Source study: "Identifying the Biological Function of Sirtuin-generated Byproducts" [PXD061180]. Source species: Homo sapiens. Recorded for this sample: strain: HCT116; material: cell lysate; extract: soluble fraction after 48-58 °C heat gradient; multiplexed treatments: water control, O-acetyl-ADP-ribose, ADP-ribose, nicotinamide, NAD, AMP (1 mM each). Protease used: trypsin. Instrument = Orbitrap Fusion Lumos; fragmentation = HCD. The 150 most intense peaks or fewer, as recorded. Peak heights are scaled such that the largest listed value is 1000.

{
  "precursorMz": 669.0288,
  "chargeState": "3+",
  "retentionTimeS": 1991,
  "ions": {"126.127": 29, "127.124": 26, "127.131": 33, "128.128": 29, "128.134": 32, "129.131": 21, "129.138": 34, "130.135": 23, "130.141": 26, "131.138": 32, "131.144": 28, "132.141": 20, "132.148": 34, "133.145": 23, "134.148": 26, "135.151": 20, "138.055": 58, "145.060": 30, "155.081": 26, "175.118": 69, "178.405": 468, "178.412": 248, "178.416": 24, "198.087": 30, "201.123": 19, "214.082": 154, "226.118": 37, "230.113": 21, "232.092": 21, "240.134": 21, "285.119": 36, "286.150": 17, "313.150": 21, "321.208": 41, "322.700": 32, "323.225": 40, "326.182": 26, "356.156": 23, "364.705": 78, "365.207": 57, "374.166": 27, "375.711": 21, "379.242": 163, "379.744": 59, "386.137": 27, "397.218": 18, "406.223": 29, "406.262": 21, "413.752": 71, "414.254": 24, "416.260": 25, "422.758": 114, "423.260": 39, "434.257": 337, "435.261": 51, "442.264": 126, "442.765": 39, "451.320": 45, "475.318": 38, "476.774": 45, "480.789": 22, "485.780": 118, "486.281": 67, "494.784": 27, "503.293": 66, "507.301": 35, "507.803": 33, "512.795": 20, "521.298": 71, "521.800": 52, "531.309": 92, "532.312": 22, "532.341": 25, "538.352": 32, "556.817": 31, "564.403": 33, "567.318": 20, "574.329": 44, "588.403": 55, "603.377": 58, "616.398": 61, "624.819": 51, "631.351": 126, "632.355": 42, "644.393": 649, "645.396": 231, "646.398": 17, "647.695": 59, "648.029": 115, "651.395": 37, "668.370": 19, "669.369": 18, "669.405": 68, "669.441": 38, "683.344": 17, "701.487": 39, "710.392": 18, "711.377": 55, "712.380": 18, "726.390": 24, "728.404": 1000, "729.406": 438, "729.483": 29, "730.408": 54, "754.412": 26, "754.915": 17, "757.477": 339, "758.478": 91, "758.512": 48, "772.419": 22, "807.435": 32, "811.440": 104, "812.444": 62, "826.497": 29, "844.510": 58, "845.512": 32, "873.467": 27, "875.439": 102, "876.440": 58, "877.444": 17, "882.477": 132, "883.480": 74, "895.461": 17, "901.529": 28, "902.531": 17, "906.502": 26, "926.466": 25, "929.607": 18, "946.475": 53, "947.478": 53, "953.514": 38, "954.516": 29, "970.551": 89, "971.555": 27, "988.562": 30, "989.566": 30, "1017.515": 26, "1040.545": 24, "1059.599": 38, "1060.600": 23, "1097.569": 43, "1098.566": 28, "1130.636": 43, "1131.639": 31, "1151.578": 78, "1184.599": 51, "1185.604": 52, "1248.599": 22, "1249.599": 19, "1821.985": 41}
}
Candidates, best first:
1) (+304.21)-EPLLSGSAAM(+15.99)PGASLQR: 99%
Mass error: +0.6 ppm
Matched intensity: 66%
Measured neutral mass: 2004.065 Da
Order not shown by the fragments: L15-Q16
Peak labels: 175.118 y1; 416.260 y3; 503.293 y4; 574.329 y5; 631.351 y6; 728.404 y7; 364.705 y7(2+); 875.439 y8; 946.475 y9; 1017.515 y10; 1248.599 y13; 434.257 b1; 531.309 b2; 644.393 b3; 757.477 b4; 844.510 b5; 901.529 b6; 988.562 b7; 1059.599 b8; 1130.636 b9; 286.150 y2-17; 710.392 y7-18; 711.377 y7-17; 811.440 y8-64; 882.477 y9-64; 953.514 y10-64; 1040.545 y11-64; 1097.569 y12-64; 1184.599 y13-64; 826.497 b5-18; 970.551 b7-18; 406.262 a1; 616.398 a3; 729.483 a4; 647.695 precursor-64(3+); 145.060 int(SG); 155.081 int(PG); 201.123 int(LS); 214.082 int(SGS-18); 226.118 int(PGA); 230.113 int(SAA); 232.092 int(SGS); 313.150 int(PGAS); 126.127 tag reporter; 127.124 tag reporter; 127.131 tag reporter; 128.128 tag reporter; 128.134 tag reporter; 129.131 tag reporter; 129.138 tag reporter; 130.135 tag reporter; 130.141 tag reporter; 131.138 tag reporter; 131.144 tag reporter; 132.141 tag reporter; 132.148 tag reporter; 133.145 tag reporter; 134.148 tag reporter; 135.151 tag reporter; 365.207 y7(2+) M+1; 435.261 b1 M+1; 532.312 b2 M+1; 632.355 y6 M+1; 645.396 b3 M+1; 646.398 b3 M+2; 648.029 precursor-64(3+) M+1; 712.380 y7-17 M+1; 729.406 y7 M+1; 730.408 y7 M+2; 758.478 b4 M+1; 812.444 y8-64 M+1; 845.512 b5 M+1; 876.440 y8 M+1; 877.444 y8 M+2; 883.480 y9-64 M+1; 902.531 b6 M+1; 947.478 y9 M+1; 954.516 y10-64 M+1; 971.555 b7-18 M+1; 989.566 b7 M+1; 1060.600 b8 M+1; 1098.566 y12-64 M+1; 1131.639 b9 M+1; 1185.604 y13-64 M+1; 1249.599 y13 M+1